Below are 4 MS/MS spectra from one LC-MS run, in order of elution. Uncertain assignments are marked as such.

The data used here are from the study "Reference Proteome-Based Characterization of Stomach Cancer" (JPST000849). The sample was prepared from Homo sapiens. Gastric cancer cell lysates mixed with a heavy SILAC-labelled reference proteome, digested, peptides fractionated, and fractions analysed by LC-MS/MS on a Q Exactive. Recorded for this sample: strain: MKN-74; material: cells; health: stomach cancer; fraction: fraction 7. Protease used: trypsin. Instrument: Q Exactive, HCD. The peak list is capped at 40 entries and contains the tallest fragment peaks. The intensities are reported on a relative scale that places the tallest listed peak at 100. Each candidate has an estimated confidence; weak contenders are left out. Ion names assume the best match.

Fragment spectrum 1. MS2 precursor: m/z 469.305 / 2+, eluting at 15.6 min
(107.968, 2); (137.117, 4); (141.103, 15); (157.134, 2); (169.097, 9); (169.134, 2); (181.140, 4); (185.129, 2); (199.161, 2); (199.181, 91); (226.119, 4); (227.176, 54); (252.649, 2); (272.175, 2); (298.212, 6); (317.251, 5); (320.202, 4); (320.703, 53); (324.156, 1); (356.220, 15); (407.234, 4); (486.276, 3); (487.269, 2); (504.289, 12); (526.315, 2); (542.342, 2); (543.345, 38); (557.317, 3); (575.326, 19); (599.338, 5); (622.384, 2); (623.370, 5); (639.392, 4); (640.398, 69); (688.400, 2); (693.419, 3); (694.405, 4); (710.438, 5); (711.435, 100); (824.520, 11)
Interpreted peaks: -
Hits: no confident match

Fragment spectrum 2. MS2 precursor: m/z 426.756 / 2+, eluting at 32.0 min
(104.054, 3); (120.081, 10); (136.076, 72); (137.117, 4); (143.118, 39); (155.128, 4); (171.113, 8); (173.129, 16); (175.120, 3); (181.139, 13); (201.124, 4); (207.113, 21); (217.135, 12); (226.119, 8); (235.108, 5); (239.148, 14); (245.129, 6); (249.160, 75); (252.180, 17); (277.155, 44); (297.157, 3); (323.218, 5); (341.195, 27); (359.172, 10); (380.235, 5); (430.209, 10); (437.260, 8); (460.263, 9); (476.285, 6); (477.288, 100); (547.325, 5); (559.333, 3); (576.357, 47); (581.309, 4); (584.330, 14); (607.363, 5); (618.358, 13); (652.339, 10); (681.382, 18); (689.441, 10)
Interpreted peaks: y1 (181.139); y2 (252.180); y3 (380.235); y4 (477.288); y4²⁺ (239.148); y5 (576.357); y6 (689.441); b2 (277.155); y4-NH3 (460.263); y5-NH3 (559.333); a2 (249.160); internal PQ (226.119); internal PQA (297.157); imm Y (136.076)
Hits:
1. YLVPQAR[+6.0201]	almost certain, 99%

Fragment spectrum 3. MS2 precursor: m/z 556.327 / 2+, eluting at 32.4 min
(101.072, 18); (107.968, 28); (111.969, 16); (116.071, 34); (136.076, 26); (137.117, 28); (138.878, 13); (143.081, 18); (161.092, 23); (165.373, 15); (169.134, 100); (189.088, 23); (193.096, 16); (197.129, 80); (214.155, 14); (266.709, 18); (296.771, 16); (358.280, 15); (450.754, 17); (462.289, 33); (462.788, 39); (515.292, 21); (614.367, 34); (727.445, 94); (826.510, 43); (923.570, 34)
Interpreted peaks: y5 (515.292); y6 (614.367); y7 (727.445); y8 (826.510); y9 (923.570); y9²⁺ (462.289); b2 (189.088); y1-H2O (137.117); a2 (161.092); y9²⁺+i (462.788)
Hits:
1. STPVIVSATTK[+8.0142]	almost certain, 99%

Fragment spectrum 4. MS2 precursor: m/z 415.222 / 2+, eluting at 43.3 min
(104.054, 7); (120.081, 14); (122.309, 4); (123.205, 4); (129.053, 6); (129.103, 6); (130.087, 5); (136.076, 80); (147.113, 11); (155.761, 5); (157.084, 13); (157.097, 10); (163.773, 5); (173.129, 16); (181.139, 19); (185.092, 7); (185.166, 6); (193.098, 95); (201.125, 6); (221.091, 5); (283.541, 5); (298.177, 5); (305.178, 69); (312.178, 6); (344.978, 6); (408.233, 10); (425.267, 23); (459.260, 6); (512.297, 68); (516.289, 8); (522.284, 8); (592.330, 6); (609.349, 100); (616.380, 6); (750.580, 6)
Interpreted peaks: y1 (181.139); y2 (312.178); y3 (425.267); y4 (512.297); y5 (609.349); y5²⁺ (305.178); b2 (221.091); y3-NH3 (408.233); a2 (193.098); internal PS-CO (157.097); internal SL-CO (173.129); internal PS (185.092); internal SL (201.125); internal PSL (298.177); imm M (104.054); imm Y (136.076)
Hits:
1. GYPSLMR[+6.0201]	almost certain, 99%